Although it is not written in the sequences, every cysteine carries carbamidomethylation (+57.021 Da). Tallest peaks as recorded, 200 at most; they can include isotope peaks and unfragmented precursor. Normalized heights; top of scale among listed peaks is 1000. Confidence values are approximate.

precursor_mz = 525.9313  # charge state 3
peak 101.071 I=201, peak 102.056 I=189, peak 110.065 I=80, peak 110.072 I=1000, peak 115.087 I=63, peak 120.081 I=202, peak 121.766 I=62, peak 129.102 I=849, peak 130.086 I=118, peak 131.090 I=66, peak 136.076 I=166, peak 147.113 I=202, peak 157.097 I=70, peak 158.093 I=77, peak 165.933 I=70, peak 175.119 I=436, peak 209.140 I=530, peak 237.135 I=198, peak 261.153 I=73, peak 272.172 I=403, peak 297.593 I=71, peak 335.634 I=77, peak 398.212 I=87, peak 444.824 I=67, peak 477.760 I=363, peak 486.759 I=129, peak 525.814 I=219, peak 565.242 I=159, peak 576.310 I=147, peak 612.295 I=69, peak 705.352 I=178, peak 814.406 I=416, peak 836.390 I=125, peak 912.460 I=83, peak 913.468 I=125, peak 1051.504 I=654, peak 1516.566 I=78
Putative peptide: KPSSPDKMEGGVTSR [90%]
Mods: none; Theoretical neutral mass: 1574.7723 Da; Explained intensity: 16%; Bonds covered: 6 of 14; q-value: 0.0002; Protein: Uncharacterized protein (Tb06.28P18.1100, Q585L9); Position in protein: 118-132; Neutral mass: 1574.772 Da
Explained peaks: Imm-E = 102.056, b3++ = 157.097, y1-NH3 = 158.093, y1 = 175.119, y6 = 576.310, b6 = 612.295, y7 = 705.352, y8 = 836.390

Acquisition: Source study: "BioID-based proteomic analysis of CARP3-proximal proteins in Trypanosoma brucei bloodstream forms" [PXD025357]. Organism of origin: Trypanosoma brucei. Proteolysis was carried out with trypsin. The instrument was Q Exactive. The software merged each recognised isotope cluster into one peak at charge 1.